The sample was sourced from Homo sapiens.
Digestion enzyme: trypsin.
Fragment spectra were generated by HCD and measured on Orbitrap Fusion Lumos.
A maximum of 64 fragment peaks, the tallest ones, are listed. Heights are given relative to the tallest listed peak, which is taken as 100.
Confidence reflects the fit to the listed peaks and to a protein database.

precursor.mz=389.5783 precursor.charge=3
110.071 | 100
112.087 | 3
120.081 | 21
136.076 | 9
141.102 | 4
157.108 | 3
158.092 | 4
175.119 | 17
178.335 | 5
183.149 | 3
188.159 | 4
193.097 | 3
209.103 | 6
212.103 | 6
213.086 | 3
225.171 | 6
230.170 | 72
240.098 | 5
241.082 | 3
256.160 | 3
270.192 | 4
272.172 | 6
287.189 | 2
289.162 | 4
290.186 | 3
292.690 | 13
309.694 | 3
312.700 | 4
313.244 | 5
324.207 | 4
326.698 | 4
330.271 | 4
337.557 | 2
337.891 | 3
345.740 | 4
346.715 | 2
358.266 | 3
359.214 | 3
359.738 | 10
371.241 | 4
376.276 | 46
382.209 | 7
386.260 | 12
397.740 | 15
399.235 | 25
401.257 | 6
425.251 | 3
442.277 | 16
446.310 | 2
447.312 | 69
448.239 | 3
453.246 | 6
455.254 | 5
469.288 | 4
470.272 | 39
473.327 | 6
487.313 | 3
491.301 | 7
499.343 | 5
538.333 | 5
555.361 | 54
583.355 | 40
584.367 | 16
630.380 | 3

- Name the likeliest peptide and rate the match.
  RIEALHAK(tmt) [high]

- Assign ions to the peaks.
  376.276 = y_1 | 447.312 = y_2 | 584.367 = y_3 | 292.690 = y_3++ | 270.192 = b_2 | 399.235 = b_3 | 470.272 = b_4 | 583.355 = b_5 | 358.266 = y_1-H2O | 382.209 = b_3-NH3 | 453.246 = b_4-NH3 | 371.241 = a_3 | 442.277 = a_4 | 555.361 = a_5 | 209.103 = int. HA | 110.071 = immonium H | 112.087 = immonium R-NH3 | 230.170 = whole tag